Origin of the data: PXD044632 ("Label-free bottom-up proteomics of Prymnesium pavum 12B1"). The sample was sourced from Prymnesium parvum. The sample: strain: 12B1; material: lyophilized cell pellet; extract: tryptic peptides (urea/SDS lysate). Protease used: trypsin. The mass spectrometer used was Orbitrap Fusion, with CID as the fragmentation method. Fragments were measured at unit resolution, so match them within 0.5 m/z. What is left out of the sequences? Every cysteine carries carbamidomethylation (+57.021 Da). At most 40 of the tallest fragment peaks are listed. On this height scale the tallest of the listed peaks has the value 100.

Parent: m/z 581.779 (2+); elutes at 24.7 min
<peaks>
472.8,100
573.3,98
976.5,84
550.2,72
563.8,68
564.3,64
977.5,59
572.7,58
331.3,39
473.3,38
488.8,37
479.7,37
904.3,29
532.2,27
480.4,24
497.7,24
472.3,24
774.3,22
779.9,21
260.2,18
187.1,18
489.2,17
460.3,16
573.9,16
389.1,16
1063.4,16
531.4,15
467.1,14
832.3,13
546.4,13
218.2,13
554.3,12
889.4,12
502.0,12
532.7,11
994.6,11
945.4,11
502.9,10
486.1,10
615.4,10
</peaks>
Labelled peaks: 218.2 -> y2, 331.3 -> y3, 460.3 -> y4, 531.4 -> y5, 774.3 -> y7, 889.4 -> y8, 976.5 -> y9, 488.8 -> y9++, 1063.4 -> y10, 532.2 -> y10++, 187.1 -> b2, 389.1 -> b4, 832.3 -> b8, 945.4 -> b9, 572.7 -> parent-H2O++, 977.5 -> y9 isotope
Rank 1: VSSDNEAELAK
Confidence: near certain, 99%
Modified residues: none | Elemental formula: C47H79N13O21 | Share of listed intensity explained: 38% | Bonds covered: 8 of 10 | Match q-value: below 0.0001 | Protein match: ODAD1 central coiled coil region domain-containing protein (AB1Y20_016491, A0AB34ICS3) | Protein positions: 60-70 | Species: Prymnesium parvum | Order not shown by the fragments: N5-E6, A10-K11